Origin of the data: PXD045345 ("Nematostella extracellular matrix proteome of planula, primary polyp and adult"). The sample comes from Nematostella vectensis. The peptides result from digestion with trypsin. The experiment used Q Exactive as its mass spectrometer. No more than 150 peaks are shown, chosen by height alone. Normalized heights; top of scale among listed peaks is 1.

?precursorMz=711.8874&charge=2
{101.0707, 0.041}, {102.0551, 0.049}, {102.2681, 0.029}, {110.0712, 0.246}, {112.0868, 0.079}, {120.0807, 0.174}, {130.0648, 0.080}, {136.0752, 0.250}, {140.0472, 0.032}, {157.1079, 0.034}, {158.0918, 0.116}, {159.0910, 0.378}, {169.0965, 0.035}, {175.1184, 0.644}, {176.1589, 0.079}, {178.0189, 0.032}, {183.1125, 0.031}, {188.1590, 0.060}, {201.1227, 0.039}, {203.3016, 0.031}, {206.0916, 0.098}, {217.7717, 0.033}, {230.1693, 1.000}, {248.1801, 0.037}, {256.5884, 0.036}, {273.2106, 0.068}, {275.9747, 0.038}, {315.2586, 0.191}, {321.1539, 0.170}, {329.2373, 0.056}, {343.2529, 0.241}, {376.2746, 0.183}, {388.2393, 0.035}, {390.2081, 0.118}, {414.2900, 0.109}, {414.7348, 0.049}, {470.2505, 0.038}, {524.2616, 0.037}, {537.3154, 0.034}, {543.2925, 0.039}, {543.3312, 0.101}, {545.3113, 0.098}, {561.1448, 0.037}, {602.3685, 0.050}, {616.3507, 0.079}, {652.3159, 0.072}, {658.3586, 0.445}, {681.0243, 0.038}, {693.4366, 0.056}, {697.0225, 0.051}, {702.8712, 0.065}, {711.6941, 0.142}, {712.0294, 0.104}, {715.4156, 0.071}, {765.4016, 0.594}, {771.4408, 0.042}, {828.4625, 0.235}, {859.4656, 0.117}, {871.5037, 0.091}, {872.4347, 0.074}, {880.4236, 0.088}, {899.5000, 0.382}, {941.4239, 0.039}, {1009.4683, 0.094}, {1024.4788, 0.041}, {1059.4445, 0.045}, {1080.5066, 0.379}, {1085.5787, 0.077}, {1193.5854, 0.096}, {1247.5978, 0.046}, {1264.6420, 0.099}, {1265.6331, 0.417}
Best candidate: [TMT6plex]-IAEDIGAWYR
Chance of being right: 0.90
Calculated mass: 1421.7506 Da
Mass error: +6.8 ppm
Share of listed intensity explained: 63%
Cleavages seen: 9 of 9
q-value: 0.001
Taxon: Nematostella vectensis
Termini: one end was not made by the enzyme
Order taken from the database: none
Fragment assignments: [(102.0551, "imm. E"), (112.0868, "imm. R-NH3"), (136.0752, "imm. Y"), (157.1079, "y(1)-H2O"), (158.0918, "y(1)-NH3"), (159.0910, "imm. W"), (175.1184, "y(1)"), (230.1693, "whole tag"), (315.2586, "a(1)"), (321.1539, "y(2)-NH3"), (343.2529, "b(1)"), (414.2900, "b(2)"), (524.2616, "y(3)"), (543.3312, "b(3)"), (652.3159, "y(5)"), (658.3586, "b(4)"), (702.8712, "parent-H2O^2"), (765.4016, "y(6)"), (771.4408, "b(5)"), (828.4625, "b(6)"), (871.5037, "a(7)"), (880.4236, "y(7)"), (899.5000, "b(7)"), (1009.4683, "y(8)"), (1080.5066, "y(9)"), (1085.5787, "b(8)")]